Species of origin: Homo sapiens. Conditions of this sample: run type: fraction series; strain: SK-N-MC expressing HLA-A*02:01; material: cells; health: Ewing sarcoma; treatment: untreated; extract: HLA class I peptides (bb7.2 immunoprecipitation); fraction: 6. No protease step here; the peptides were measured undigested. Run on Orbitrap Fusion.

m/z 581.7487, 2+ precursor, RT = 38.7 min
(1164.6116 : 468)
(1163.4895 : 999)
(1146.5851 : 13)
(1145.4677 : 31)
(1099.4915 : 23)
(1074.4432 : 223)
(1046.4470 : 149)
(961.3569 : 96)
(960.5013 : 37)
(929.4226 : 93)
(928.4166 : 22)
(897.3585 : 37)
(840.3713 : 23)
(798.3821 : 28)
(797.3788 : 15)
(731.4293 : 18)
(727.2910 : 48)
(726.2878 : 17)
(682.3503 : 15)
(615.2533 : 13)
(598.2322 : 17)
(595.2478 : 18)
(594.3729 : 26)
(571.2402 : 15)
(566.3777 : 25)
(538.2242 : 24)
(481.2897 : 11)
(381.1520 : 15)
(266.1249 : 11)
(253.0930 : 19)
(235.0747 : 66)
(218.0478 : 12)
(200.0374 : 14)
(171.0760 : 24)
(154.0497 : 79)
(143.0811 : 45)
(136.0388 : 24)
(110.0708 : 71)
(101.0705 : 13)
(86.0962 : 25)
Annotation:
y6 682.3503
y7 +D 797.3788
y8 +M 928.4166
y9++ +M(ox) 538.2242
b2 +SM(ox) 235.0747
b2-CH4SO 171.0760
immonium L/I 86.0962
immonium Q 101.0705
immonium H 110.0708
Proposed sequence: SM(ox)MDVDHQIA
Probability: 90%
Molecular formula: C46H75N13O18S2
Intensity explained: 9%
Bonds covered: 4 of 9
Species: Homo sapiens
Stretches of unproven order: V5-A10